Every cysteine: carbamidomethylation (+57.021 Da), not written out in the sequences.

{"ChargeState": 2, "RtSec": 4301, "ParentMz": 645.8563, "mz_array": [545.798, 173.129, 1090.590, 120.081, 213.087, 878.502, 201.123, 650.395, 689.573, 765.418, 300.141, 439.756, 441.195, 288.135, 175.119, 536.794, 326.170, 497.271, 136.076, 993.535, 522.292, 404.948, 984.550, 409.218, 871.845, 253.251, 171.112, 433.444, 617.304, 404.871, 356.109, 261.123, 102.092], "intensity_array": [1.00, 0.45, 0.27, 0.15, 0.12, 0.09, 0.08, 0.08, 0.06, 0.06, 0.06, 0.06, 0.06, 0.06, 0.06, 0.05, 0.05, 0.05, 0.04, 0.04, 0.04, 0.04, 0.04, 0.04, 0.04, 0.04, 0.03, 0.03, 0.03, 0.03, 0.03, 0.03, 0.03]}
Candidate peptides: {"SLPDLDKLFSR": "very high"}
Mass error: +0.1 ppm; Matched intensity: 81%; Bond coverage: 7 of 10; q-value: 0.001; Taxon: Saccharomyces cerevisiae; Precursor neutral mass: 1289.698 Da
Assignments:
  545.798 y9^2
  173.129 a2
  1090.590 y9
  120.081 Imm-F
  213.087 int(PD)
  878.502 y7
  201.123 b2
  650.395 y5
  765.418 y6
  439.756 y7^2
  441.195 int(PDLD)
  175.119 y1
  536.794 y9-18^2
  326.170 int(LPD)
  497.271 y8^2
  993.535 y8
  409.218 y3

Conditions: The sample derives from Saccharomyces cerevisiae. Study of how the Cdc5 kinase phosphorylates the nuclease Exo1 during meiotic recombination in budding yeast. TAP-tagged Exo1 was pulled down from synchronous ndt80-deleted meiotic cells after induction of CDC5, and the gel band was analysed to map phosphorylated residues. Recorded for this sample: strain: VBD2070; material: meiotic cells; genotype: ndt80 deletion, Exo1-TAP, inducible CDC5; treatment: CDC5 induction; time: 8 h 15 min in meiosis (1 h 15 min after CDC5 induction); medium: sporulation medium; extract: Exo1-TAP pull-down, excised gel band. The digest was prepared with trypsin. Spectra were recorded on Q Exactive HF-X using HCD fragmentation.